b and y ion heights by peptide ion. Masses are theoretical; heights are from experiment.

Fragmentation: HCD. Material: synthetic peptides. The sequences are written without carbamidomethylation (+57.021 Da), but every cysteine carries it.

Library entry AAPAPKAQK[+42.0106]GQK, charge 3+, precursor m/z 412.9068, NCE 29
{143.081, 11} <b2+>,
{147.113, 6} <y1+>,
{240.134, 3} <b3+>,
{275.171, 5} <y2+>,
{332.193, 4} <y3+>,
{415.248, 8} <y7++>,
{463.775, 100} <y8++>,
{499.293, 27} <y9++>,
{502.298, 5} <y4+>,
{547.819, 19} <y10++>,
{630.357, 3} <y5+>,
{701.394, 17} <y6+>,
{829.489, 6} <y7+>,
{926.542, 11} <y8+>,
{997.579, 1} <y9+>

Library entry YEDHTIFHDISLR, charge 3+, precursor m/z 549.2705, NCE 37
{175.119, 33} <y1+>,
{288.203, 5} <y2+>,
{293.113, 10} <b2+>,
{323.627, 2} <b5++>,
{370.706, 36} <y6++>,
{375.235, 33} <y3+>,
{408.140, 3} <b3+>,
{444.240, 13} <y7++>,
{488.319, 84} <y4+>,
{500.782, 3} <y8++>,
{522.233, 2} <b8++>,
{545.199, 6} <b4+>,
{551.306, 9} <y9++>,
{579.746, 9} <b9++>,
{603.346, 100} <y5+>,
{619.836, 9} <y10++>,
{646.247, 14} <b5+>,
{677.349, 5} <y11++>,
{740.405, 43} <y6+>,
{741.870, 3} <y12++>,
{759.331, 8} <b6+>,
{887.473, 48} <y7+>,
{906.399, 8} <b7+>,
{1000.557, 25} <y8+>,
{1101.605, 21} <y9+>

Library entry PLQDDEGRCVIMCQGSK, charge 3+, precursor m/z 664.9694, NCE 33
{147.113, 15} <y1+>,
{211.144, 37} <b2+>,
{234.145, 15} <y2+>,
{291.166, 27} <y3+>,
{339.203, 11} <b3+>,
{419.225, 12} <y4+>,
{536.230, 6} <b9++>,
{579.255, 24} <y5+>,
{585.764, 10} <b10++>,
{642.306, 7} <b11++>,
{648.305, 16} <y11++>,
{710.296, 27} <y6+>,
{712.826, 31} <y12++>,
{770.339, 29} <y13++>,
{823.380, 14} <y7+>,
{827.853, 48} <y14++>,
{891.882, 100} <y15++>,
{948.424, 68} <y16++>,
{1082.479, 2} <y9+>

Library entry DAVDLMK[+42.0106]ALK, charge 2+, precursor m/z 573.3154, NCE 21
{147.113, 26} <y1+>,
{187.071, 33} <b2+>,
{260.197, 10} <y2+>,
{286.140, 32} <b3+>,
{331.234, 13} <y3+>,
{401.167, 19} <b4+>,
{480.283, 42} <y8++>,
{501.340, 21} <y4+>,
{514.251, 17} <b5+>,
{515.802, 1} <y9++>,
{632.380, 42} <y5+>,
{645.291, 8} <b6+>,
{745.464, 22} <y6+>,
{815.397, 6} <b7+>,
{860.491, 100} <y7+>,
{886.434, 11} <b8+>,
{959.559, 19} <y8+>,
{999.518, 18} <b9+>

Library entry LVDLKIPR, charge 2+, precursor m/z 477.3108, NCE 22
{175.119, 2} <y1+>,
{213.160, 27} <b2+>,
{272.172, 17} <y2+>,
{313.721, 12} <y5++>,
{328.187, 40} <b3+>,
{371.235, 100} <y6++>,
{385.256, 27} <y3+>,
{420.769, 34} <y7++>,
{441.271, 13} <b4+>,
{513.351, 38} <y4+>,
{569.366, 5} <b5+>,
{626.435, 25} <y5+>,
{682.450, 11} <b6+>,
{741.462, 72} <y6+>,
{840.530, 2} <y7+>

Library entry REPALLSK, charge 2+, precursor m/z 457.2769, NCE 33
{147.113, 42} <y1+>,
{234.145, 50} <y2+>,
{286.151, 8} <b2+>,
{347.229, 8} <y3+>,
{383.204, 2} <b3+>,
{384.224, 2} <b7++>,
{454.241, 35} <b4+>,
{460.313, 2} <y4+>,
{567.325, 100} <b5+>,
{628.403, 4} <y6+>,
{680.409, 52} <b6+>,
{757.445, 1} <y7+>,
{767.441, 19} <b7+>

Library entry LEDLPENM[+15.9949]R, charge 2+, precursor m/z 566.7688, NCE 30
{175.119, 2} <y1+>,
{243.134, 29} <b2+>,
{322.154, 1} <y2+>,
{331.650, 16} <y5++>,
{358.161, 78} <b3+>,
{388.192, 3} <y6++>,
{436.197, 4} <y3+>,
{471.245, 4} <b4+>,
{565.240, 4} <y4+>,
{662.293, 100} <y5+>,
{775.377, 13} <y6+>,
{890.404, 39} <y7+>,
{1019.446, 9} <y8+>

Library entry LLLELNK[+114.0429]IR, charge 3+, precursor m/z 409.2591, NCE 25
{175.119, 29} <y1+>,
{227.175, 75} <b2+>,
{265.674, 3} <y3++>,
{288.203, 54} <y2+>,
{322.696, 4} <y4++>,
{340.259, 6} <b3+>,
{379.238, 24} <y5++>,
{443.759, 14} <y6++>,
{469.302, 14} <b4+>,
{500.301, 92} <y7++>,
{530.341, 35} <y3+>,
{556.843, 25} <y8++>,
{582.386, 2} <b5+>,
{644.384, 67} <y4+>,
{757.468, 100} <y5+>,
{886.510, 54} <y6+>,
{938.567, 2} <b7+>,
{999.595, 3} <y7+>

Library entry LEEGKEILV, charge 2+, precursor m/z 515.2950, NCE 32
{118.086, 59} <y1+>,
{231.170, 40} <y2+>,
{243.134, 100} <b2+>,
{372.177, 11} <b3+>,
{557.293, 65} <b5+>,
{601.392, 10} <y5+>,
{658.413, 16} <y6+>,
{686.336, 57} <b6+>,
{787.456, 47} <y7+>,
{799.420, 95} <b7+>,
{912.504, 19} <b8+>,
{916.499, 52} <y8+>

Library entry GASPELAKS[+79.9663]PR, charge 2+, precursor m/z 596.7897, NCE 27
{129.066, 5} <b2+>,
{175.119, 3} <y1+>,
{216.098, 11} <b3+>,
{272.172, 93} <y2+>,
{376.197, 1} <y6++>,
{439.170, 6} <y3+>,
{442.193, 4} <b5+>,
{489.244, 100} <y8++>,
{532.760, 39} <y9++>,
{555.277, 7} <b6+>,
{567.265, 10} <y4+>,
{568.279, 4} <y10++>,
{626.314, 8} <b7+>,
{638.302, 20} <y5+>,
{751.386, 13} <y6+>,
{754.409, 4} <b8+>,
{921.408, 11} <b9+>,
{977.482, 17} <y8+>,
{1064.514, 2} <y9+>

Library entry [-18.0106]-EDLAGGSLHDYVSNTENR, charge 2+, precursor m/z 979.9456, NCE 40
{175.119, 41} <y1+>,
{227.066, 4} <b2+>,
{289.162, 65} <y2+>,
{340.150, 100} <b3+>,
{411.187, 80} <b4+>,
{418.204, 11} <y3+>,
{468.209, 47} <b5+>,
{519.252, 16} <y4+>,
{525.230, 23} <b6+>,
{549.247, 4} <y9++>,
{612.262, 10} <b7+>,
{617.776, 13} <y10++>,
{620.286, 1} <b12++>,
{633.295, 15} <y5+>,
{674.318, 1} <y11++>,
{720.327, 58} <y6+>,
{774.856, 2} <y14++>,
{810.374, 2} <y15++>,
{819.396, 31} <y7+>,
{862.405, 8} <b9+>,
{977.432, 23} <b10+>,
{982.459, 77} <y8+>,
{1097.486, 64} <y9+>,
{1140.496, 6} <b11+>,
{1234.545, 33} <y10+>,
{1239.564, 3} <b12+>,
{1347.629, 6} <y11+>,
{1434.661, 3} <y12+>,
{1491.682, 3} <y13+>,
{1548.704, 6} <y14+>,
{1619.741, 2} <y15+>

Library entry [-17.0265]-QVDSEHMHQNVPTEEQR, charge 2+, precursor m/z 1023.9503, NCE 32
{175.119, 13} <y1+>,
{211.108, 1} <b2+>,
{303.178, 27} <y2+>,
{326.135, 2} <b3+>,
{413.167, 3} <b4+>,
{432.220, 13} <y3+>,
{619.300, 4} <y10++>,
{644.772, 1} <b11++>,
{662.310, 5} <y5+>,
{679.268, 66} <b6+>,
{684.820, 2} <y11++>,
{753.349, 17} <y12++>,
{759.363, 100} <y6+>,
{810.309, 31} <b7+>,
{817.871, 1} <y13++>,
{858.432, 15} <y7+>,
{861.387, 14} <y14++>,
{918.900, 2} <y15++>,
{947.368, 19} <b8+>,
{972.474, 28} <y8+>,
{1075.426, 13} <b9+>,
{1100.533, 32} <y9+>,
{1189.469, 21} <b10+>,
{1237.592, 47} <y10+>,
{1288.537, 26} <b11+>,
{1368.632, 20} <y11+>,
{1505.691, 2} <y12+>,
{1615.681, 2} <b14+>,
{1744.723, 2} <b15+>

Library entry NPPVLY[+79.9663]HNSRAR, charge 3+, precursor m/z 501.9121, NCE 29
{212.103, 4} <b2+>,
{370.699, 2} <y6++>,
{492.214, 6} <y7++>,
{548.756, 24} <y8++>,
{598.290, 17} <y9++>,
{646.817, 100} <y10++>,
{695.343, 3} <y11++>,
{740.391, 1} <y6+>